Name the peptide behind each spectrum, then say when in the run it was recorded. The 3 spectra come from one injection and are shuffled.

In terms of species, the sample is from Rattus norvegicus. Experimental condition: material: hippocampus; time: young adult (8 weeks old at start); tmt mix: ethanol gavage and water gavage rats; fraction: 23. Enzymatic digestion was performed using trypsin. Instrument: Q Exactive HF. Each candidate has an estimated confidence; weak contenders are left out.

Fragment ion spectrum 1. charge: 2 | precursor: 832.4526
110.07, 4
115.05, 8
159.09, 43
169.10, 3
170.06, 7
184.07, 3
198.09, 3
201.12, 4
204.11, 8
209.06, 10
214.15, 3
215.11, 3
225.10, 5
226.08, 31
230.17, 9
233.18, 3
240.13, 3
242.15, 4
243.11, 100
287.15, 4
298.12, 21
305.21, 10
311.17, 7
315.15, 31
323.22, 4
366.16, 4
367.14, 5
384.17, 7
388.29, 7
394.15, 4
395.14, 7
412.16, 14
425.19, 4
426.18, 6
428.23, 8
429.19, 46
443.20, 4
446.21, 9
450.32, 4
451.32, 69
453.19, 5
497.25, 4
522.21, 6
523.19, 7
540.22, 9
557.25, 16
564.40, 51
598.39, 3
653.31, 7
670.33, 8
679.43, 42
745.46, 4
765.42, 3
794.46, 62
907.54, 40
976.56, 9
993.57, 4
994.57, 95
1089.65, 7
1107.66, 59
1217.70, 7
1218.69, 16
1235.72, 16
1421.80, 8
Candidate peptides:
  NQWQLSLDDLK[TMTpro], 0.99
Peak annotations: y1 at 451.32, y2 at 564.40, y3 at 679.43, y4 at 794.46, y5 at 907.54, y6 at 994.57, y7 at 1107.66, y8 at 1235.72, y9 at 1421.80, b2 at 243.11, b3 at 429.19, b4 at 557.25, b5 at 670.33, y6-H2O at 976.56, y7-H2O at 1089.65, y8-H2O at 1217.70, y8-NH3 at 1218.69, b2-H2O at 225.10, b2-NH3 at 226.08, b3-NH3 at 412.16, b4-NH3 at 540.22, b5-NH3 at 653.31, a2 at 215.11, int. LS at 201.12, int. QL-CO at 214.15, int. QL at 242.15, int. QW-CO at 287.15, int. QW at 315.15, int. WQL at 428.23, int. QWQ at 443.20, immonium W at 159.09, cleaved tag at 305.21
Eluted at 80.4 min

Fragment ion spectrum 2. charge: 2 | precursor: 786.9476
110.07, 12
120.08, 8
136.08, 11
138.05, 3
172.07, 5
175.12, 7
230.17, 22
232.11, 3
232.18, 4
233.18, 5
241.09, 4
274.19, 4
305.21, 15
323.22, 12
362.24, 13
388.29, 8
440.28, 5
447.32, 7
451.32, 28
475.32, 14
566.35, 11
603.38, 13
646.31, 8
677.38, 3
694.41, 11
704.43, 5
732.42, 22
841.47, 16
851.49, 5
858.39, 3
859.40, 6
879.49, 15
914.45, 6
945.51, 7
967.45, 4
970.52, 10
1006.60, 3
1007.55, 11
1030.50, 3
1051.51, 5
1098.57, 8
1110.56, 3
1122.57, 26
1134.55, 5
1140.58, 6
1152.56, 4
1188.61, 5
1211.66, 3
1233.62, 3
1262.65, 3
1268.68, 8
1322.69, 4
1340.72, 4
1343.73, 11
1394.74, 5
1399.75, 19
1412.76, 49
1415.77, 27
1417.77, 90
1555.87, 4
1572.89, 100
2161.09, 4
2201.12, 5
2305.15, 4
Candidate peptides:
  [TMTpro]-GIQEFQDK[TMTpro], 0.99
Peak annotations: y1 at 451.32, y2 at 566.35, y3 at 694.41, y4 at 841.47, y5 at 970.52, y6 at 1098.57, y7 at 1211.66, b1 at 362.24, b2 at 475.32, b3 at 603.38, b4 at 732.42, b5 at 879.49, b6 at 1007.55, b7 at 1122.57, y3-NH3 at 677.38, a2 at 447.32, a4 at 704.43, a5 at 851.49, precursor at 1572.89, immonium F at 120.08, cleaved tag at 305.21
Eluted at 52.0 min

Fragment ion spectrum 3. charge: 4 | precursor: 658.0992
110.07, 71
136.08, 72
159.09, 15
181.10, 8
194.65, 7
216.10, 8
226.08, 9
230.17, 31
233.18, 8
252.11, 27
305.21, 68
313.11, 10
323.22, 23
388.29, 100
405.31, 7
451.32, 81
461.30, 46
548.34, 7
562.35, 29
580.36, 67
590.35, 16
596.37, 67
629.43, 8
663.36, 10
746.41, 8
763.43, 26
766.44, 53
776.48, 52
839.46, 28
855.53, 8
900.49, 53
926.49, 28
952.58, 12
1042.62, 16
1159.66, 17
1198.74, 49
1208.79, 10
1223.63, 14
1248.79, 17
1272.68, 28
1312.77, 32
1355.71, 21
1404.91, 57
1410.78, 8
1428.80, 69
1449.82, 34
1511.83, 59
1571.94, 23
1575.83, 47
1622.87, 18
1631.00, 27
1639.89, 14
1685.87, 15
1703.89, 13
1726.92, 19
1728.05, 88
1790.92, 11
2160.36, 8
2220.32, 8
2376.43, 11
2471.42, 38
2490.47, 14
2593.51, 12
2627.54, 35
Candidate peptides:
  YK[TMTpro]ENSQM[Oxidation]DDK[TMTpro]WEK[TMTpro], 0.99
Peak annotations: y1 at 451.32, y2 at 580.36, y3 at 766.44, y4 at 1198.74, y6 at 1428.80, y7 at 1575.83, y8 at 1703.89, y9 at 1790.92, b2 at 596.37, b4 at 839.46, b5 at 926.49, y2-H2O at 562.35, y6-H2O at 1410.78, y7-CH4SO at 1511.83, y8-CH4SO at 1639.89, y8-H2O at 1685.87, y9-CH4SO at 1726.92, int. DDK[TMTpro] at 663.36, int. K[TMTpro]ENS at 763.43, immonium Y at 136.08, immonium W at 159.09, cleaved tag at 305.21
Eluted at 34.6 min